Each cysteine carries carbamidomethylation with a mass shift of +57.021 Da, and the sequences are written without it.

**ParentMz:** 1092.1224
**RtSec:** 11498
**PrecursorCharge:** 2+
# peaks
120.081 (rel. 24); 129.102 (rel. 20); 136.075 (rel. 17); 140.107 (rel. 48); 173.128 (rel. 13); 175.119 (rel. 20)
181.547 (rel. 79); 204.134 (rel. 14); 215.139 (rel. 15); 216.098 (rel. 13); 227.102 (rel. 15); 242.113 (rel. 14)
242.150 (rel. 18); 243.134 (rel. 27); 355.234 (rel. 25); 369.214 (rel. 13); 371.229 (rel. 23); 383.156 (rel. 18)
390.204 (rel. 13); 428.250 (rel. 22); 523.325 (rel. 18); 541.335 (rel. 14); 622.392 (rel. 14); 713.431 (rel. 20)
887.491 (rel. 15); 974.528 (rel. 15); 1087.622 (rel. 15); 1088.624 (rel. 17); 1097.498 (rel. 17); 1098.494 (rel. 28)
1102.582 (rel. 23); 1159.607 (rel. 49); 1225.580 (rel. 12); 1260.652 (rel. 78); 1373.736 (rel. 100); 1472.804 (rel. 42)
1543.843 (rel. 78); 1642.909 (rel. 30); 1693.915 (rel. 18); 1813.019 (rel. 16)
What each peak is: {"y1": 175.119, "y9": 887.491, "y10": 974.528, "y12": 1102.582, "y13": 1159.607, "y14": 1260.652, "y15": 1373.736, "y16": 1472.804, "y17": 1543.843, "y18": 1642.909, "y20": 1813.019, "b3": 371.229, "b4": 428.250, "b5": 541.335, "b5-H2O": 523.325, "b6-H2O": 622.392, "int IT": 215.139, "int TGG": 216.098, "int K[+56.0262]G": 242.150, "int K[+56.0262]GL": 355.234}
Match: SVK[+56.0262]GLVAVITGGASGLGLATAER, probability 90%
Mods: propionylation on K3
Theoretical neutral mass: 2182.2321 Da
Explained intensity: 59%
Protein match: 3-hydroxyacyl-CoA dehydrogenase type-2 (HSD17B10, Q99714)
Location: 7-29
Order not fixed by the main ion series: S1-K3, G12-A13, G15-E22

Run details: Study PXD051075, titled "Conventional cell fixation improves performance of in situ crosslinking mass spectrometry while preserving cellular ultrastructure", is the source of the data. The study covers Escherichia coli and Homo sapiens. Experimental condition: strain: A549; material: cells; treatment: 4% formaldehyde fixation; dose: 1 mM labeling reagent; time: 30 min labeling; medium: Ham's F-12K with 10% FBS. Digestion enzyme: trypsin. The fragmentation method was HCD, and the measurements were made on Orbitrap Eclipse.